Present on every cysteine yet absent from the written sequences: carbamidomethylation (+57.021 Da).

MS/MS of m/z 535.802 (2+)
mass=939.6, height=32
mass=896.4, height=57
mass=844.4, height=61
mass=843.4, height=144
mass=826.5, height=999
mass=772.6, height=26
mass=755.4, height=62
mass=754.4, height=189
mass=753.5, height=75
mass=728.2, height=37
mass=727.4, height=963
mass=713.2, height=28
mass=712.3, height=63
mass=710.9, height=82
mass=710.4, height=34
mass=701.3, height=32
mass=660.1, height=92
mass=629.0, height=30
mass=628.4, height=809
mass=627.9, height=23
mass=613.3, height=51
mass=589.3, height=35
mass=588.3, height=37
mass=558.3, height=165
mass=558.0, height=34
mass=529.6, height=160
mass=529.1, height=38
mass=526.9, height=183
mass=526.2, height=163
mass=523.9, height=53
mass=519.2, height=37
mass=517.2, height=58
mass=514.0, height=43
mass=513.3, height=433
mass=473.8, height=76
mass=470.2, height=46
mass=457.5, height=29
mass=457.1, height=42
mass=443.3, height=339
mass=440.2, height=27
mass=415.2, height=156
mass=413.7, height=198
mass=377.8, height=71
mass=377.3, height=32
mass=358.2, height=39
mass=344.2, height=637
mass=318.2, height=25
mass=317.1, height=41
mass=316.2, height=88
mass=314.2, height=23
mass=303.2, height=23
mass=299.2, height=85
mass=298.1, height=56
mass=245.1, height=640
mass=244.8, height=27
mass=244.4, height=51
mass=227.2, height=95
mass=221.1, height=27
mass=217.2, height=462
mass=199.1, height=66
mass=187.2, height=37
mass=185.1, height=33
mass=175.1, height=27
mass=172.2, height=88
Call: MLVVDPLQR (prob. 99%)
Backbone bonds with an ion: 7 of 8
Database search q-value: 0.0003
Protein match: non-specific serine/threonine protein kinase (AB1Y20_019265, A0AB34JTI7)
Protein's organism: Prymnesium parvum
Residues the ladder does not order: P6-L7
Peak annotations: {"y1": 175.1, "a2": 217.2, "b2-H2O": 227.2, "b2": 245.1, "y2": 303.2, "a3": 316.2, "b3": 344.2, "y7(2+)": 413.7, "a4": 415.2, "b4": 443.3, "y4": 513.3, "p-H2O(2+)": 526.9, "b5": 558.3, "y5": 628.4, "y6-NH3": 710.4, "y6": 727.4, "y7": 826.5, "y8": 939.6}

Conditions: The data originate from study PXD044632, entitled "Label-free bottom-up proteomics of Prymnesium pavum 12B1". Sample: Prymnesium parvum. Sample conditions: strain: 12B1; material: lyophilized cell pellet; extract: tryptic peptides (urea/SDS lysate). The protein sample was treated with trypsin for digestion. Setup: Orbitrap Fusion, CID. MS2 resolution: low (0.5 m/z tolerance).